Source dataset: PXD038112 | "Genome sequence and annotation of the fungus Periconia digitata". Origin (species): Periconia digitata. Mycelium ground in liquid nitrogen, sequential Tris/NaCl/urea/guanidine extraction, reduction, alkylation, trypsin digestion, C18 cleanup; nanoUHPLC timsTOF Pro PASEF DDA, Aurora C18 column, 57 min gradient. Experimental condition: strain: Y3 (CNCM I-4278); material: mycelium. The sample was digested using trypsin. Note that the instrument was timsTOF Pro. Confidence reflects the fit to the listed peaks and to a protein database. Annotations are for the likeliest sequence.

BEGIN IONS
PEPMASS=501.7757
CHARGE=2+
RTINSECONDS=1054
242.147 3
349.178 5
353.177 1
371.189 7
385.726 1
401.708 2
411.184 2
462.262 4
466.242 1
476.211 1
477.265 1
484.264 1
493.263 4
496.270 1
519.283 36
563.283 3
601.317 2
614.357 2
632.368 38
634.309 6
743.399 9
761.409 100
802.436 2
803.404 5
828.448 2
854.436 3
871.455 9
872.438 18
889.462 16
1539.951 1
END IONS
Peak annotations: y3 +SSR at 349.178; y4 +I at 462.262; y5 +G at 519.283; y6 +L at 632.368; y7 +E at 761.409; y8 +Q at 889.462; b2 +LQ at 242.147; b3 +E at 371.189; b4 +L at 484.264; b8 at 828.448; y6-H2O at 614.357; y7-H2O at 743.399; y8-H2O at 871.455; y8-NH3 at 872.438; b3-H2O at 353.177; precursor-NH3++ at 493.263
Assignment: LQELGISSR
Estimated confidence: confident
Runners-up: none in contention
Error: -13.7 ppm | Protein match: glycine--tRNA ligase (PDIGIT_LOCUS6980, A0A9W4UGK9) | Position in protein: 619-627 | Residues the ladder does not order: none